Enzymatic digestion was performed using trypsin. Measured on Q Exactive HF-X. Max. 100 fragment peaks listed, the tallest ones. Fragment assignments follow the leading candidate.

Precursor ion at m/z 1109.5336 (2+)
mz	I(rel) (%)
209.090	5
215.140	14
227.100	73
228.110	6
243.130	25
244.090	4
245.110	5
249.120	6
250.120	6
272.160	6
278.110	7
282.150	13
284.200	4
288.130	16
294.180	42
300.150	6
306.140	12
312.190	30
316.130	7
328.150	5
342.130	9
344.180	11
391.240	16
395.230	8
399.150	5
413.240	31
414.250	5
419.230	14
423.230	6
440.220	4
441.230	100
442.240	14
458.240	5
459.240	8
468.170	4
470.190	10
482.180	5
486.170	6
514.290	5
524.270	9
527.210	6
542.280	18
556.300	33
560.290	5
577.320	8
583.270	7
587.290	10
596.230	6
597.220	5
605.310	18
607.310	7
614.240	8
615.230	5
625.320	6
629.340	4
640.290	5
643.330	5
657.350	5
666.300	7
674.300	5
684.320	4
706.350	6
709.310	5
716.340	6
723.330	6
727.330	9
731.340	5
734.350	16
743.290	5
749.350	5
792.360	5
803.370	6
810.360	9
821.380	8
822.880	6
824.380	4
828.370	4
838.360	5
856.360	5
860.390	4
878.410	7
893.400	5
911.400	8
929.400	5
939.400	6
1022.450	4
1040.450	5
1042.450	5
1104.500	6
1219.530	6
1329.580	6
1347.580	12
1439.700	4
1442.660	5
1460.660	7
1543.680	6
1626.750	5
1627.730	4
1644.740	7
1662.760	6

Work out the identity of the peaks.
{"y2+": 245.110, "y4+": 459.240, "y5+": 556.300, "y6+": 657.350, "b2+": 249.120, "b3+": 306.140, "b4+": 419.230, "b5+": 605.310, "b6+": 734.350, "b7+": 821.380, "b8+": 878.410, "b10+": 1104.500, "b11+": 1219.530, "b12+": 1347.580, "b13+": 1460.660, "b15+": 1662.760, "y2-H2O+": 227.100, "y4-H2O+": 441.230, "b3-H2O+": 288.130, "b5-H2O+": 587.290, "b6-H2O+": 716.340, "b7-H2O+": 803.370, "b8-H2O+": 860.390, "b12-H2O+": 1329.580, "b13-H2O+": 1442.660, "b14-H2O+": 1543.680, "b15-H2O+": 1644.740, "a6+": 706.350, "internal LT": 215.140, "internal DQ": 244.090, "internal TGL": 272.160, "internal PTL-H2O": 294.180, "internal PTL": 312.190, "internal WE": 316.130, "internal PED": 342.130, "internal TLE": 344.180, "internal GPED": 399.150, "internal LTTP": 413.240, "internal TGLW": 458.240, "internal PEDQ": 470.190, "internal PEDQL": 583.270, "internal PEDQLT": 684.320}

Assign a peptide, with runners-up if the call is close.
1. FTGLWESGPEDQLTTPTLEP (firm)

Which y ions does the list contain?
y2, y4, y5 and y6.

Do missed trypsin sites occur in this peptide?
No site was missed.

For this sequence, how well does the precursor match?
Expected m/z 1109.5311; deviation +2.2 ppm.

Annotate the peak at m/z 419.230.
m/z 419.230 is due to b4+, that is, the first 4 residues (FTGL), charge 1+.